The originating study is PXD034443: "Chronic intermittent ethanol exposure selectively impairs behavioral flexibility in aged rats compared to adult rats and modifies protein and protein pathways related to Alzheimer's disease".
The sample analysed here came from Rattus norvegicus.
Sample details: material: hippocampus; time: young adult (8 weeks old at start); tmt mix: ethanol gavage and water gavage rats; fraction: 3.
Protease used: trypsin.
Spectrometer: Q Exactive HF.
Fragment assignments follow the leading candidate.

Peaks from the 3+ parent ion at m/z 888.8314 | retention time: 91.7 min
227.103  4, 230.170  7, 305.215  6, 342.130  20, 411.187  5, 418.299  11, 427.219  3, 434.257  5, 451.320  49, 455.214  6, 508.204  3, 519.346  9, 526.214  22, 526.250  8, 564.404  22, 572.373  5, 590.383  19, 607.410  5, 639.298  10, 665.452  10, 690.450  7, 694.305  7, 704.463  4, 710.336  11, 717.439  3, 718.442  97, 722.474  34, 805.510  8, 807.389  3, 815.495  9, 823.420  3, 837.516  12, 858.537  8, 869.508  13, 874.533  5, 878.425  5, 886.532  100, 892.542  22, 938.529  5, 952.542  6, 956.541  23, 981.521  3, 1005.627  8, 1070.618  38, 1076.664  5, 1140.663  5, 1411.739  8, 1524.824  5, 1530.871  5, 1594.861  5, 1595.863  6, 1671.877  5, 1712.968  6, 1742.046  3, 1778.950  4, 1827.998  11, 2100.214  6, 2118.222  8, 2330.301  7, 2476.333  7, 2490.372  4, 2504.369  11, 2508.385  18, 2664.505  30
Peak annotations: b(6) 886.532 | b(4) 718.442 | y(1) 451.320 | b(8) 1070.618 | y(4) 722.474 | y(6) 956.541 | y(2) 564.404 | internal-PSPED 526.214 | y(6)-64 892.542 | internal-PED 342.130 | b(3) 590.383 | y(5) 869.508 | b(1) 418.299 | y(3) 665.452 | internal-PSPEDL 639.298 | b(2) 519.346 | b(5) 815.495 | y(7)-64 1005.627 | a(6) 858.537 | y(5)-64 805.510 | internal-PEDLA 526.250 | b(11) 1411.739 | a(4) 690.450 | internal-PEDL 455.214 | b(13) 1595.863 | cleaved tag 305.215 | y(8) 1140.663 | b(12) 1524.824 | y(6)-18 938.529 | internal-PSPE 411.187 | y(12)-64 1530.871 | y(12) 1594.861 | y(8)-64 1076.664 | b(3)-18 572.373 | y(4)-18 704.463 | internal-PE 227.103 | y(14) 1778.950
Best candidate: [TMTpro]-LTAQPAPSPEDLALSM[Oxidation]GTIK[TMTpro]
Reliability: firm, 99%
Close rivals: none close
PTMs: a TMTpro tag on the N-terminus, oxidation on M16 and a TMTpro tag on K20
Formula: C105[13C]14H200N24[15N]4O37S
Mass error: +0.9 ppm
Intensity explained: 76%
Backbone bonds with an ion: 16 of 19
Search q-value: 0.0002
Measured neutral mass: 2663.472 Da